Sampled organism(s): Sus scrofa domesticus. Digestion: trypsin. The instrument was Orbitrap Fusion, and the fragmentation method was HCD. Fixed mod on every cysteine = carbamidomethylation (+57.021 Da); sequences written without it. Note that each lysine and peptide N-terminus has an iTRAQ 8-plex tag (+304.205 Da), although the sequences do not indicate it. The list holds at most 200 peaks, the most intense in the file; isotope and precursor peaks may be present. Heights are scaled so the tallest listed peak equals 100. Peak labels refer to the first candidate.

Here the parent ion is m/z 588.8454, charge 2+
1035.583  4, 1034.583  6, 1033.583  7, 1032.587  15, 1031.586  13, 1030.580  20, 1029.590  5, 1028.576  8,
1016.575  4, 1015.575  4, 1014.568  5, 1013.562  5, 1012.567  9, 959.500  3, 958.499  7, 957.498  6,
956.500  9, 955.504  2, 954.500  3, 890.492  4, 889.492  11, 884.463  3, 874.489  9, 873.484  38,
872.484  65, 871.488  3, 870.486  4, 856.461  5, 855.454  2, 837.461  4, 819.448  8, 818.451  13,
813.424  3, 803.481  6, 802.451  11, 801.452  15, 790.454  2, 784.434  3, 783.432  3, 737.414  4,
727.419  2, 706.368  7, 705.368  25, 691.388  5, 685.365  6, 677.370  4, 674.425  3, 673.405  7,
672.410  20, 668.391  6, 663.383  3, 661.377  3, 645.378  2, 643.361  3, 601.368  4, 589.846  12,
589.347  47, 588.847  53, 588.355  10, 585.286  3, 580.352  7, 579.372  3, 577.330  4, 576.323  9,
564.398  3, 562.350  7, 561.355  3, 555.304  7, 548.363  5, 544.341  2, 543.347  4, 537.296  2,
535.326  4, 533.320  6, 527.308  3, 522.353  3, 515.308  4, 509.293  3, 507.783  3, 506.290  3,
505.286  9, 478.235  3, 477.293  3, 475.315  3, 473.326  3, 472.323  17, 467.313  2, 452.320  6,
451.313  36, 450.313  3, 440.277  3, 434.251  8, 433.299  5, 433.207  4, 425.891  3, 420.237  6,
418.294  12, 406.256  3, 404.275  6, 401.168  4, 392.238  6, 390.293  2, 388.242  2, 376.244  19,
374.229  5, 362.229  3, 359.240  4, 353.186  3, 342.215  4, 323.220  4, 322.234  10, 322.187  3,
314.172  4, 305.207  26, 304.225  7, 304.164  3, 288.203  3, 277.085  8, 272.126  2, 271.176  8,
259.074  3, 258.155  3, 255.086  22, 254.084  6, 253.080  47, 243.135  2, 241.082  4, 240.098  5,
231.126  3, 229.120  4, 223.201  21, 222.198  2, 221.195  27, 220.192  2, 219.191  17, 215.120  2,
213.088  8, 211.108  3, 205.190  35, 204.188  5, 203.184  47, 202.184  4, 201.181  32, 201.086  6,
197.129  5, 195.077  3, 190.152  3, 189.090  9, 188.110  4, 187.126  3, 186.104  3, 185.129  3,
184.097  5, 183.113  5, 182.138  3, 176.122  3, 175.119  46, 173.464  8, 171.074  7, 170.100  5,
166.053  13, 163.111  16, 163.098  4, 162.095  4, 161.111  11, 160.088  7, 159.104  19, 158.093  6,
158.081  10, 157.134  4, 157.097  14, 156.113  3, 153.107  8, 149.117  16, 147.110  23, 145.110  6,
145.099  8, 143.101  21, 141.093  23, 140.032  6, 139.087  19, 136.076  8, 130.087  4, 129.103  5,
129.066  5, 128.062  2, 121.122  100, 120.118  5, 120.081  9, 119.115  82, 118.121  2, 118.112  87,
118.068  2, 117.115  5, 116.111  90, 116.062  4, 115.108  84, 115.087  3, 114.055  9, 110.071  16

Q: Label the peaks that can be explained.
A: 175.119 y1+ | 288.203 y2+ | 359.240 y3+ | 472.323 y4+ | 601.368 y5+ | 672.410 y6+ | 801.452 y7+ | 376.244 b1+ | 505.286 b2+ | 576.323 b3+ | 705.368 b4+ | 818.451 b5+ | 889.492 b6+ | 158.093 y1-NH3+ | 271.176 y2-NH3+ | 342.215 y3-NH3+ | 783.432 y7-H2O+ | 784.434 y7-NH3+ | 477.293 a2+ | 588.847 p++ | 115.108 reporter | 116.111 reporter | 117.115 reporter | 118.112 reporter | 118.121 reporter | 119.115 reporter | 120.118 reporter | 121.122 reporter | 176.122 y1+ 13C | 473.326 y4+ 13C | 506.290 b2+ 13C | 577.330 b3+ 13C | 589.347 p++ 13C | 589.846 p++ 13C2 | 706.368 b4+ 13C | 802.451 y7+ 13C | 819.448 b5+ 13C | 890.492 b6+ 13C

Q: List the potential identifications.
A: AEAELALR
Reliability: secure
Runners-up: n/a